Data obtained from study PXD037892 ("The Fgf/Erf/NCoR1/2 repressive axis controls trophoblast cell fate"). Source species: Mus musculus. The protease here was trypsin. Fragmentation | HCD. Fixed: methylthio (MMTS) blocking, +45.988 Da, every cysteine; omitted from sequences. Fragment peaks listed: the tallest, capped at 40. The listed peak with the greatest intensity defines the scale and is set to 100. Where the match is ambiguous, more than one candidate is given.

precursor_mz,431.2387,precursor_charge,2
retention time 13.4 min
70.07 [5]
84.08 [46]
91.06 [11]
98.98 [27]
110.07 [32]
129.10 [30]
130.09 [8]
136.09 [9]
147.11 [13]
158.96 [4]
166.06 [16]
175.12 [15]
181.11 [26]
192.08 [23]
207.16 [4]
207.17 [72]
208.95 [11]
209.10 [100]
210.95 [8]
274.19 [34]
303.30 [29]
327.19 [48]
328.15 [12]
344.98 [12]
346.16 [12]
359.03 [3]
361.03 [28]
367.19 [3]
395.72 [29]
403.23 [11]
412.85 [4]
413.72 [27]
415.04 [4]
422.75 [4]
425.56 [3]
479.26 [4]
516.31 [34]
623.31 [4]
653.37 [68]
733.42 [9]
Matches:
#1 AHHLEVR: 99%
PTMs: none | Formula: C37H60N14O10 | Monoisotopic mass: 860.4617 Da | Explained intensity: 50% | Taxon: Mus musculus | Order taken from the database: none
Labelled peaks: H immonium = 110.07 | y1 = 175.12 | a2 = 181.11 | b2 = 209.10 | y2 = 274.19 | y5²⁺ = 327.19 | b3-H2O = 328.15 | b3 = 346.16 | y6²⁺ = 395.72 | y3 = 403.23 | internal HLEV = 479.26 | y4 = 516.31 | y5 = 653.37